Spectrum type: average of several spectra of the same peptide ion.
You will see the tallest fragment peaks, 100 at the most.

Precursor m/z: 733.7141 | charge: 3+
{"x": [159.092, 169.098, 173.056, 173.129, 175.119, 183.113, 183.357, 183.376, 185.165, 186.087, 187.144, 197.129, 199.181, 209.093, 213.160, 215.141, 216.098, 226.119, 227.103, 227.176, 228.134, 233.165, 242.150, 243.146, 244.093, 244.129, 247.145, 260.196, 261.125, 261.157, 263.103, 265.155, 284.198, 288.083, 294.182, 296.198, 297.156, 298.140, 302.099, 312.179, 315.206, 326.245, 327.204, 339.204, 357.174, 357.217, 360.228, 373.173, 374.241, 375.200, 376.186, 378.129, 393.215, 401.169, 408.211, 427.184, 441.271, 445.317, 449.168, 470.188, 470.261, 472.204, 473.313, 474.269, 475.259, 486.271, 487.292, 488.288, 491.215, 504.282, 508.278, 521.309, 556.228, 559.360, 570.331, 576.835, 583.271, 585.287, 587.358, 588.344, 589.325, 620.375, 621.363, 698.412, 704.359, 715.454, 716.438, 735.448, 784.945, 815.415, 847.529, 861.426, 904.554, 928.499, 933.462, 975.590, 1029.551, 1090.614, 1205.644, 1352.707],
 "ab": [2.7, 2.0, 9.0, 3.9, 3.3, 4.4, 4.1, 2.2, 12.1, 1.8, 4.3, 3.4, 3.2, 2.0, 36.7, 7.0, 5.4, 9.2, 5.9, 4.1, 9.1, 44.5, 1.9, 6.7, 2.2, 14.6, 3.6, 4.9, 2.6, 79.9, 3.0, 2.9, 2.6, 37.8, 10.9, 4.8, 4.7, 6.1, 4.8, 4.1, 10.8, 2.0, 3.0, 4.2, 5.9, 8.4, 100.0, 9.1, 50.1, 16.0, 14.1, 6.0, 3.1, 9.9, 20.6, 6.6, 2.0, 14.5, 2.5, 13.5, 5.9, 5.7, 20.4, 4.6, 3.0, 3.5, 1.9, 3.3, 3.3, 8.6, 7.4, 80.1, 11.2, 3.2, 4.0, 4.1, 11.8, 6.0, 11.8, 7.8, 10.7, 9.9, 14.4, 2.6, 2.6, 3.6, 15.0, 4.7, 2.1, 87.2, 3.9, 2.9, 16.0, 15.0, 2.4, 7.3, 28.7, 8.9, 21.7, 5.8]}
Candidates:
- DGDISILELN[+0.9840]VTLPEAEELK - 0.90
Molecular formula: C96H159N21O37 | Calculated mass: 2198.1206 Da | Explained intensity: 24% | Species: Escherichia coli
Annotation:
173.056: b2
260.196: y2
288.083: b3
298.140: internal PEA
373.173: a4
401.169: b4
408.211: y7^2
427.184: internal PEAE
470.188: b5-18
556.228: internal PEAEE
583.271: b6-18
589.325: y5
815.415: y7
928.499: y8
1029.551: y9

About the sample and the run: The biological material was derived from Escherichia coli. Method used for fragmentation: HCD.